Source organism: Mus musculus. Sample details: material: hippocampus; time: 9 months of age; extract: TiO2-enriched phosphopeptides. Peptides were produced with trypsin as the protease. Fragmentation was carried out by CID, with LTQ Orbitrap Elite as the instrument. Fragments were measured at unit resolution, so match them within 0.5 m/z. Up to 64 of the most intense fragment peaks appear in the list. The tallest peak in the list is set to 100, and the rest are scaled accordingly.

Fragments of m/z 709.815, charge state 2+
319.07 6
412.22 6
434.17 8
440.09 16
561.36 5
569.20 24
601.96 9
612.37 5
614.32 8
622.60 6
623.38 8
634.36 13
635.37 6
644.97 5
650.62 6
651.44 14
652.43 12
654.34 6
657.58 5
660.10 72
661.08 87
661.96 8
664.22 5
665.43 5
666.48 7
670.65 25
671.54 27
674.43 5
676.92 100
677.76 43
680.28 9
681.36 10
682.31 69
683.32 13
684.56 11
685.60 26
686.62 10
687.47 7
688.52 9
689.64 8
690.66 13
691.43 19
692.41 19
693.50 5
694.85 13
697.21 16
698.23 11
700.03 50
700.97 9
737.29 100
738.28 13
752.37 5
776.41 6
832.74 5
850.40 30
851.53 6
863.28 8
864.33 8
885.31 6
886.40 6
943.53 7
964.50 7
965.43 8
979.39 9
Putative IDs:
1. (pyro)-QNDVEIPS(ph)PTQK 85%
2. (pyro)-QNDVEIPSPT(ph)QK 5%
These differ only in where the modification sits.
Mods: cyclisation to pyroglutamate on the N-terminus and phosphorylation on S8 | Formula: C57H92N15O25P | Source protein: Phosphodiesterase (Pde4b, B1AWC9) | Position in protein: 283-294 | Organism: Mus musculus | Residues whose order the peaks leave open: Q1-V4, P7-K12
Peaks accounted for (top candidate):
319.07 6 ?
412.22 6 a4
434.17 8 ?
440.09 16 b4
561.36 5 ?
569.20 24 b5
601.96 9 ?
612.37 5 ?
614.32 8 ?
622.60 6 ?
623.38 8 ?
634.36 13 ?
635.37 6 ?
644.97 5 ?
650.62 6 ?
651.44 14 ?
652.43 12 ?
654.34 6 ?
657.58 5 ?
660.10 72 ?
661.08 87 p-H3PO4++
661.96 8 ?
664.22 5 b6-H2O
665.43 5 ?
666.48 7 ?
670.65 25 ?
671.54 27 ?
674.43 5 ?
676.92 100 ?
677.76 43 ?
680.28 9 ?
681.36 10 ?
682.31 69 b6
683.32 13 b6 isotope
684.56 11 ?
685.60 26 ?
686.62 10 ?
687.47 7 ?
688.52 9 ?
689.64 8 ?
690.66 13 ?
691.43 19 ?
692.41 19 ?
693.50 5 ?
694.85 13 ?
697.21 16 ?
698.23 11 ?
700.03 50 ?
700.97 9 ?
737.29 100 y6
738.28 13 y6 isotope
752.37 5 y7-H3PO4
776.41 6 ?
832.74 5 ?
850.40 30 y7
851.53 6 y7 isotope
863.28 8 ?
864.33 8 ?
885.31 6 ?
886.40 6 ?
943.53 7 ?
964.50 7 ?
965.43 8 ?
979.39 9 y8